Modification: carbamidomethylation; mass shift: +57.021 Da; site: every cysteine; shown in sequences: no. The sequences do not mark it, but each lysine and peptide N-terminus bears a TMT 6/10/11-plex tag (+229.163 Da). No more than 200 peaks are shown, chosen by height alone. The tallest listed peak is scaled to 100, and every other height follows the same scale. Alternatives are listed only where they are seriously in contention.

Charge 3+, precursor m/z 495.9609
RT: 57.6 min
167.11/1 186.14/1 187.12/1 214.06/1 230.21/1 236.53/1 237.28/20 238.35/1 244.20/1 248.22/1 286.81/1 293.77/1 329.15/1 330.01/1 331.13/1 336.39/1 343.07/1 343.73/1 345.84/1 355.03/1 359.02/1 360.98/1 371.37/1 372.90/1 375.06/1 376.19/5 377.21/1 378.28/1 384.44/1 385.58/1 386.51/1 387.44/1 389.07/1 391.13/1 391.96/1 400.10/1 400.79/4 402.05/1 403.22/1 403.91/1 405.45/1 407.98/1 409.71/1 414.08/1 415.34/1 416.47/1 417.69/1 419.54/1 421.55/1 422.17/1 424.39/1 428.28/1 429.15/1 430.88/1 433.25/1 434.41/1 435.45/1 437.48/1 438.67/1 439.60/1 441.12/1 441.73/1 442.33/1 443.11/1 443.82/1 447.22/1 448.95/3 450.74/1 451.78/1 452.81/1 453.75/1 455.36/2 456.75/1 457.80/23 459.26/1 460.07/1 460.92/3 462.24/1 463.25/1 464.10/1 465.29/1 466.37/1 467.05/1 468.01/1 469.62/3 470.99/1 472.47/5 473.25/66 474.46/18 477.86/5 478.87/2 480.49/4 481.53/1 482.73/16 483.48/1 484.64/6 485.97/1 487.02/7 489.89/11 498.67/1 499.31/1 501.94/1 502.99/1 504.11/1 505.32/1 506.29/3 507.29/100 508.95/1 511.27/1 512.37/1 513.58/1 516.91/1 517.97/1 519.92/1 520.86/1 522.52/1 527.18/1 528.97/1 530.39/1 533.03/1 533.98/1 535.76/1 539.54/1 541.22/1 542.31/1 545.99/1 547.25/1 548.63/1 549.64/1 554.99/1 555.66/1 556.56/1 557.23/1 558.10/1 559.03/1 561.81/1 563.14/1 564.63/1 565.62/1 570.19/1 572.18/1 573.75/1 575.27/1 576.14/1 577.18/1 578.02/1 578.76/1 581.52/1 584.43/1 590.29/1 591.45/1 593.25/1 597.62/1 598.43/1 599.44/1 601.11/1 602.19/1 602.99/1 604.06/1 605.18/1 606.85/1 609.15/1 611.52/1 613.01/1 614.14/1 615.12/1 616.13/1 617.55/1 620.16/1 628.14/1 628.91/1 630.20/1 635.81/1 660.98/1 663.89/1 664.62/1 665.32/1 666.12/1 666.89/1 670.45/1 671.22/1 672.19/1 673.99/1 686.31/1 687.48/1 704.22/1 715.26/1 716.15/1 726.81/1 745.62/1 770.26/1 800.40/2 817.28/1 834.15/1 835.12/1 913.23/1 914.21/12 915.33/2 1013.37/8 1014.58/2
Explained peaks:
| m/z | ion |
|---|---|
| 376.19 | y1+ +K |
| 473.25 | y2+ +P |
| 237.28 | y2++ |
| 800.40 | b5+ |
| 400.79 | b5++ |
| 914.21 | b6+ +N |
| 457.80 | b6++ |
| 1013.37 | b7+ +V |
| 507.29 | b7++ |
| 455.36 | y2-H2O+ |
| 489.89 | precursor-H2O+++ |
| 377.21 | y1+ isotope |
| 915.33 | b6+ isotope |
Hits: {"VVNEENVPK": 0.99}
Elemental formula: C60[13C]8H114N14[15N]2O20 | Explained intensity: 63% | Protein match: Cortactin-binding protein 2 (Cttnbp2, B9EJA2) | Protein's organism: Mus musculus | Observed mass: 1484.861 Da | Stretches of unproven order: V1-E5

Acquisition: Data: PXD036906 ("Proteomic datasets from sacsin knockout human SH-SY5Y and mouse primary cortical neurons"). The sample was taken from Mus musculus. The sample was digested using trypsin. The experiment used CID for fragmentation. Fragment tolerance: 0.5 m/z.